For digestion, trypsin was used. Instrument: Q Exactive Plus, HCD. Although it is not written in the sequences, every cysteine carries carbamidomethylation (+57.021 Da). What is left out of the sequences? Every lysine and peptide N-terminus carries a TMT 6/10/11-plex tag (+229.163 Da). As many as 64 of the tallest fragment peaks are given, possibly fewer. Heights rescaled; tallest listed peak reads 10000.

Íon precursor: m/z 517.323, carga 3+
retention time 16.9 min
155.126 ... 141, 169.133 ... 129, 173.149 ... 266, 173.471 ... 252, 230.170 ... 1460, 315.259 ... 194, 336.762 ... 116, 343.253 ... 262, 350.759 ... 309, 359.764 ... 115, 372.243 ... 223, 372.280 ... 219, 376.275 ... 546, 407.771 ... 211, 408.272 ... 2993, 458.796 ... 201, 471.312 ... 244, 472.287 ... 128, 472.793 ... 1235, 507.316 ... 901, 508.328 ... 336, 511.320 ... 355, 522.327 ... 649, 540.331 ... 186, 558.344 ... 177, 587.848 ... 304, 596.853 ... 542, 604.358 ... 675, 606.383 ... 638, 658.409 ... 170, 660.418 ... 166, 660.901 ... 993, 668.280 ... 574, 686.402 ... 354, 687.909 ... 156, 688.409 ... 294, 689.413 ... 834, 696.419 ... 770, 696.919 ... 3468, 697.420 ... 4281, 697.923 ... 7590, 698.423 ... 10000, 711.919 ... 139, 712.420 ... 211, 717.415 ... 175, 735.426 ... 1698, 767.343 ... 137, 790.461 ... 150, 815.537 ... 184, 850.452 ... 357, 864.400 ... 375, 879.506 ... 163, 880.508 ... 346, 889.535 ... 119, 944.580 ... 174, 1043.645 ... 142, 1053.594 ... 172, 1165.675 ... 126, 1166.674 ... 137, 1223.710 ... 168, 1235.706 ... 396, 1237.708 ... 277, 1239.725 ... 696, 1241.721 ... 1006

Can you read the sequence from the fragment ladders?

The uncharged mass of the precursor at m/z 517.323 (3+) is 1548.947 Da.

y series read C-terminus first; origin at water plus a proton (19.018):
y1 376.275: +357.257 = K(+229.16)
y2 507.316: +131.041 = M
y3 606.383: +99.067 = V
y4 735.426: +129.043 = E
y5 850.452: +115.026 = D
What remains between the final y ion and the whole peptide (MH+)? 699.50 = maybe K(+229.16) + L/I, after taking off the terminal +229.16; order not shown

Reading from the N-terminal end, the b series starts at a proton (1.007):
b1 343.253: +342.246 = L/I with the terminal +229.16
b3 815.537: +472.284 = maybe D + K(+229.16); order not shown
b4 944.580: +129.043 = E
b5 1043.645: +99.065 = V
Last b ion to MH+ minus water: 488.30 = maybe K(+229.16) + M; order not shown

Given the precursor mass, the b ion at 343.253 and the y ion at 850.452 break bonds that are 357.26 apart: K(+229.16)

So the match is LKDEVMK, and its mass works out to 1548.952 Da. The masses do not tell L from I, so that choice is not read from the ladders.

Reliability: high, 99%
Annotation: 408.272: b3 2+; 735.426: y4; 230.170: cleaved tag; 472.793: b4 2+; 507.316: y2; 604.358: y6 2+; 522.327: b5 2+; 606.383: y3; 376.275: y1; 850.452: y5; 511.320: parent-H2O 3+; 350.759: b2 2+; 587.848: b6 2+; 343.253: b1; 315.259: a1; 815.537: b3; 717.415: y4-H2O; 944.580: b4; 1043.645: b5